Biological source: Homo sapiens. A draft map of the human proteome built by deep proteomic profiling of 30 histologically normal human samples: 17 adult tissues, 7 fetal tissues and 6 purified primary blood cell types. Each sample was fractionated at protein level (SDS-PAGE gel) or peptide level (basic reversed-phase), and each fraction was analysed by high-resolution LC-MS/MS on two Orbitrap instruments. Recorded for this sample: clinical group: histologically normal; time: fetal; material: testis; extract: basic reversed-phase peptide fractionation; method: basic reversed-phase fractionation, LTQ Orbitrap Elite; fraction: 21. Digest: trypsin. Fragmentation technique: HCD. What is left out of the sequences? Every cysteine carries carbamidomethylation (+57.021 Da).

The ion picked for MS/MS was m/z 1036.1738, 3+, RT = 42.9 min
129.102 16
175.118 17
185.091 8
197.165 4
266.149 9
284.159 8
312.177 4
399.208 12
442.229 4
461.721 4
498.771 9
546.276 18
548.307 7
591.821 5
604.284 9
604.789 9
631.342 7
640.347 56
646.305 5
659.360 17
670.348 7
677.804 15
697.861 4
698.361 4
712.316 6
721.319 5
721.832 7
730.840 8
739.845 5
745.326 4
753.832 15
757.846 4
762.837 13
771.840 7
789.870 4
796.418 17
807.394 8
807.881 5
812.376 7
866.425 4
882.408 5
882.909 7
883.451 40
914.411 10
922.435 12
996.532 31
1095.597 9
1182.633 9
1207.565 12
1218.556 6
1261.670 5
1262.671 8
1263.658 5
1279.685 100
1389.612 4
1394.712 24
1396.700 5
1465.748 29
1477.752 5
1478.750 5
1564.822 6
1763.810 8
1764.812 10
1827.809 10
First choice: KIAQNDHDLGDM(+15.99)STVADPSVISHLFSHR
Match confidence: 99%
Mods: oxidation on M12 | Protein match: Acetyl-coenzyme A synthetase, cytoplasmic (ACSS2, Q9NR19)
Explained peaks:
175.118: y1
312.177: y2
399.208: y3
546.276: y4
659.360: y5
796.418: y6
883.451: y7
442.229: y7^2+
996.532: y8
498.771: y8^2+
1095.597: y9
548.307: y9^2+
1182.633: y10
591.821: y10^2+
1279.685: y11
640.347: y11^2+
1394.712: y12
697.861: y12^2+
1465.748: y13
1564.822: y14
670.348: b6
922.435: b8
461.721: b8^2+
1207.565: b11
604.284: b11^2+
677.804: b12^2+
721.319: b13^2+
771.840: b14^2+
1827.809: b17
914.411: b17^2+
866.425: y7-NH3
1261.670: y11-H2O
631.342: y11-H2O^2+
712.316: b13-H2O^2+
762.837: b14-H2O^2+
812.376: b15-H2O^2+
1763.810: b17-CH4SO
185.091: int PS
266.149: int PSV-H2O
284.159: int PSV
604.789: b11^2+ M+1
698.361: y12^2+ M+1
1764.812: b17-CH4SO M+1